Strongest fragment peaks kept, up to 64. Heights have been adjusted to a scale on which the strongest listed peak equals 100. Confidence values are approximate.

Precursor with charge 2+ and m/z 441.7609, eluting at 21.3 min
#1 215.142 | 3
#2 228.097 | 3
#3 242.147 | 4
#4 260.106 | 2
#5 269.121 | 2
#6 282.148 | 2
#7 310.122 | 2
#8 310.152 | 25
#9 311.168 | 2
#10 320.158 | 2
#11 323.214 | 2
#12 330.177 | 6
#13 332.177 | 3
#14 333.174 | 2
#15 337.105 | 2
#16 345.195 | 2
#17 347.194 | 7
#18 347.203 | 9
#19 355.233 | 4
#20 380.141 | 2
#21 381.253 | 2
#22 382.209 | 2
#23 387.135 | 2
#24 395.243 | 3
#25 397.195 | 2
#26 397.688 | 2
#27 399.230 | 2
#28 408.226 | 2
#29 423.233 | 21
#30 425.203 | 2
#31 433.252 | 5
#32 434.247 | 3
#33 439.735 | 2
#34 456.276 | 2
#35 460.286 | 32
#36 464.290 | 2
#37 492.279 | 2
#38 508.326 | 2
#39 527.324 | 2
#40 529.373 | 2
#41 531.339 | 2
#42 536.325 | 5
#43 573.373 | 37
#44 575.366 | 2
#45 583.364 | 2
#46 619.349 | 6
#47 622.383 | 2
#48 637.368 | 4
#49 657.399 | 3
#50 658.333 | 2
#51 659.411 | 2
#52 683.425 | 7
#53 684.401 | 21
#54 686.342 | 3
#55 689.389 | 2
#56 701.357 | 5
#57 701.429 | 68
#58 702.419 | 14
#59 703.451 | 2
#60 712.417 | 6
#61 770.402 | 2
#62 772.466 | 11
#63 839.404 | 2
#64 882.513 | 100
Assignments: [(882.513, "precursor"), (712.417, "y8"), (619.349, "b8-H2O"), (433.252, "precursor-NH3²⁺"), (637.368, "b8"), (242.147, "b3"), (355.233, "b4")]
Putative peptide: AVALPGAGAR
Reliability: 0.90
Modified residues: none
Elemental formula: C38H67N13O11
Monoisotopic mass: 881.5083 Da
Precursor mass error: -1.2 ppm
Bond coverage: 4 of 9
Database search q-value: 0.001
Taxon: Caulobacter vibrioides
Neutral mass: 881.507 Da

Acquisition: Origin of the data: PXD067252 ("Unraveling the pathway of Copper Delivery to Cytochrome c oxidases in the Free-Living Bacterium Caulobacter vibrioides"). Species sampled: Caulobacter vibrioides NA1000. Recorded for this sample: strain: NA1000; material: whole cells. Protein cleavage by trypsin. MS/MS acquired on timsTOF Pro.